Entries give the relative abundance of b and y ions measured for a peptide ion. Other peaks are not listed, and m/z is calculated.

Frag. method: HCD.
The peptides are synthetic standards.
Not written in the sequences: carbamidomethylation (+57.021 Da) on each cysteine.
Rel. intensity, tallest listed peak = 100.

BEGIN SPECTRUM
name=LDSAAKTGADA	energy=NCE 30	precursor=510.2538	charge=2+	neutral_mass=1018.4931
       m/z  Intensity      label
    205.08         22         y2
    229.12         88         b2
    316.15         14         b3
    387.19          9         b4
    396.20          6       y9++
    434.19          9         y5
    562.28         29         y6
    633.32         64         y7
    704.36         28         y8
    791.39        100         y9
    815.43          8         b9
    906.42         48        y10
END SPECTRUM

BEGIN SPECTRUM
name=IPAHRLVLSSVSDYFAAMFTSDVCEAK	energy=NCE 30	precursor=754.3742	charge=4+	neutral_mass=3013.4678
       m/z  Intensity      label
    147.11         12         y1
    211.14         11         b2
    218.15         10         y2
    282.18          2         b3
    347.19          6         y3
    419.24          2         b4
    455.20          2       y8++
    507.22         22         y4
    528.74          2       y9++
    537.82          3      b10++
    562.64          6     b15+++
    575.34          2         b5
    586.32         10     b16+++
    606.29         19         y5
    630.87          3      b12++
    688.39         86      b13++
    721.32         22         y6
    769.92        100      b14++
    808.35         49         y7
    843.45         55      b15++
    878.97         54      b16++
    900.58          3         b8
    909.40         73         y8
    914.49         62      b17++
    980.01         13      b18++
   1056.47         54         y9
   1187.51         16        y10
   1258.54          8        y11
END SPECTRUM

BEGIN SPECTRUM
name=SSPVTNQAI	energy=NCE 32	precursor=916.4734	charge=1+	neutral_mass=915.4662
       m/z  Intensity      label
    132.10         20         y1
    175.07          4         b2
    203.14          4         y2
    272.12         38         b3
    331.20         39         y3
    371.19         58         b4
    445.24         20         y4
    472.24         31         b5
    546.29         26         y5
    586.28         33         b6
    714.34         39         b7
    742.41        100         y7
    785.38         20         b8
END SPECTRUM

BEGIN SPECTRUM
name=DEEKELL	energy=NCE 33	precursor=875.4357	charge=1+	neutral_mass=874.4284
       m/z  Intensity      label
    132.10          3         y1
    245.08         85         b2
    245.19          2         y2
    374.12        100         b3
    502.21         18         b4
    502.32         21         y4
    631.26         87         b5
    631.37          9         y5
    744.34         36         b6
    760.41          6         y6
END SPECTRUM

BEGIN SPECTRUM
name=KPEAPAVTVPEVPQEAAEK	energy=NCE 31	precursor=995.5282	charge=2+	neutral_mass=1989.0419
       m/z  Intensity      label
    147.11         11         y1
    226.15         23         b2
    276.16         13         y2
    347.19         19         y3
    355.20         11         b3
    418.23         24         y4
    426.23         60         b4
    523.29          3         b5
    547.27         13         y5
    594.32         11         b6
    693.39         30         b7
    772.38        100         y7
    782.91          1      y15++
    786.92          2      b15++
    794.44         17         b8
    818.43          2      y16++
    871.45         15         y8
    893.51         62         b9
    922.48          2      b18++
    931.48          5      y18++
   1000.49          2         y9
   1097.55         94        y10
   1119.60          9        b11
   1196.62         11        y11
   1218.67         39        b12
   1297.66         20        y12
   1396.73          4        y13
   1467.77          2        y14
   1564.82         14        y15
END SPECTRUM

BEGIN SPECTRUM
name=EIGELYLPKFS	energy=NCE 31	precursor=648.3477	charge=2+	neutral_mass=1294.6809
       m/z  Intensity      label
    106.05          2         y1
    243.13         15         b2
    253.12          7         y2
    300.16         21         b3
    381.21          9         y3
    429.20          9         b4
    478.27        100         y4
    542.28          3         b5
    591.35         24         y5
    705.35          4         b6
    754.41         20         y6
    818.43          2         b7
    867.50         11         y7
    996.54          2         y8
   1053.56         20         y9
END SPECTRUM

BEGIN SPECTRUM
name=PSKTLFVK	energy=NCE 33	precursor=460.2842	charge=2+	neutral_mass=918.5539
       m/z  Intensity      label
    147.11         81         y1
    185.09         29         b2
    246.18         27         y2
    313.19         19         b3
    337.70          4       b6++
    368.24          6       y6++
    387.23          3       b7++
    393.25         26         y3
    411.76         13       y7++
    414.23          9         b4
    506.33         19         y4
    527.32          6         b5
    607.38         49         y5
    674.39         26         b6
    735.48         41         y6
    773.46         10         b7
    822.51        100         y7
END SPECTRUM